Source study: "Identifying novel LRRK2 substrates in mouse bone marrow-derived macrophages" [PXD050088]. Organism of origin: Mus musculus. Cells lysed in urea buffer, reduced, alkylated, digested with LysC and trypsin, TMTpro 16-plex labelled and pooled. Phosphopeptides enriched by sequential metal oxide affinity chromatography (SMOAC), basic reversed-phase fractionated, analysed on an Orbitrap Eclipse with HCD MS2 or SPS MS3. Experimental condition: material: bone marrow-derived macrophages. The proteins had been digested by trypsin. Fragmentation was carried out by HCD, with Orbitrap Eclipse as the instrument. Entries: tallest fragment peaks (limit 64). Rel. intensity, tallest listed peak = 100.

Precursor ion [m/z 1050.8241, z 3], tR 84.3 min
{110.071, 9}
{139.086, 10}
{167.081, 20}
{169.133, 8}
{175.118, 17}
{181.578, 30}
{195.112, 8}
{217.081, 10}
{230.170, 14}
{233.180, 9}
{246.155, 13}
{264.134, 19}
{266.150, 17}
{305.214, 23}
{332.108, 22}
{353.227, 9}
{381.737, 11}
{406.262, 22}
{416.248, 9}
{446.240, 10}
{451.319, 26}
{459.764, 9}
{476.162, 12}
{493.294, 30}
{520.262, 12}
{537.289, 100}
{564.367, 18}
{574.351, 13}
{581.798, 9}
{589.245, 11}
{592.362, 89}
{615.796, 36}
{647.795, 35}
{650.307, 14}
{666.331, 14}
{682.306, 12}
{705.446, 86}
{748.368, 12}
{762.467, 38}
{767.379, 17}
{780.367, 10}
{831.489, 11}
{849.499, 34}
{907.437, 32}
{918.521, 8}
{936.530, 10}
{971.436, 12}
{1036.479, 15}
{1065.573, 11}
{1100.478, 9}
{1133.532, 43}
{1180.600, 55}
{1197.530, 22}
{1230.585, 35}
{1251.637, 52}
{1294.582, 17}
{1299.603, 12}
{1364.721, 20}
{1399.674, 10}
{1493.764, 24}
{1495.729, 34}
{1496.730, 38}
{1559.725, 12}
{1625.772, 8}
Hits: {"[TMTpro]-TSVLGSSEDAIEPVS[Phospho]PPEGM[Oxidation]TEPGHAR": "99%"}
Mass error: -1.4 ppm
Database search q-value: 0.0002
Neutral mass: 3149.450 Da
Order not fixed by the main ion series: P13-S15, G19-M20, P23-H25
What each peak is:
- imm(H), 110.071
- y1, 175.118
- internal PP, 195.112
- internal SE, 217.081
- y2, 246.155
- tag ion, 305.214
- internal SED, 332.108
- b1, 406.262
- b2, 493.294
- y5-NH3, 520.262
- y5, 537.289
- a3, 564.367
- b3-H2O, 574.351
- b3, 592.362
- y12-CH4SO(2+), 615.796
- y12(2+), 647.795
- y6, 666.331
- y13-H3PO4(2+), 682.306
- b4, 705.446
- b5, 762.467
- y7, 767.379
- y15-H3PO4(2+), 780.367
- b6-H2O, 831.489
- b6, 849.499
- y9-CH4SO, 907.437
- b7-H2O, 918.521
- b7, 936.530
- y9, 971.436
- y10-CH4SO, 1036.479
- b8, 1065.573
- y10, 1100.478
- y11-CH4SO, 1133.532
- b9, 1180.600
- y11, 1197.530
- y12-CH4SO, 1230.585
- b10, 1251.637
- y12, 1294.582
- b11, 1364.721
- b12, 1493.764
- y15-H3PO4, 1559.725